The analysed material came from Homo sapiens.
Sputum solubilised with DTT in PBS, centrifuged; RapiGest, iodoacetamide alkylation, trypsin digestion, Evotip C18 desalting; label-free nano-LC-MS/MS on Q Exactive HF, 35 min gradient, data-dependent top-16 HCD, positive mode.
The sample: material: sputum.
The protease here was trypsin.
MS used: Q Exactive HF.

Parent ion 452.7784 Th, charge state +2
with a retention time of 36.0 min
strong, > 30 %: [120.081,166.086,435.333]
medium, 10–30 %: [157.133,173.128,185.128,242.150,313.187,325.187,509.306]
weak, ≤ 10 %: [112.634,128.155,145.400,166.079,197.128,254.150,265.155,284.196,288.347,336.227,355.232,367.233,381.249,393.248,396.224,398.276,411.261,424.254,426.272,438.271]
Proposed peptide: ALLGALTVF
Match confidence: very high, 98%
PTMs: none | Elemental formula: C44H73N9O11 | Monoisotopic mass: 903.5430 Da | Bond coverage: 5 of 8 | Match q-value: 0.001 | Protein: Secretoglobin family 3A member 1 (SCGB3A1, Q96QR1) | Residues: 95-103 | Protein's organism: Homo sapiens | Precursor neutral mass: 903.542 Da | Specificity: one end was not made by the enzyme
Fragment ions: 120.08 [imm F] | 157.13 [a2] | 166.09 [y1] | 185.13 [b2] | 242.15 [internal LGA] | 265.16 [y2] | 284.20 [internal LLG] | 355.23 [b4] | 398.28 [a5] | 426.27 [b5]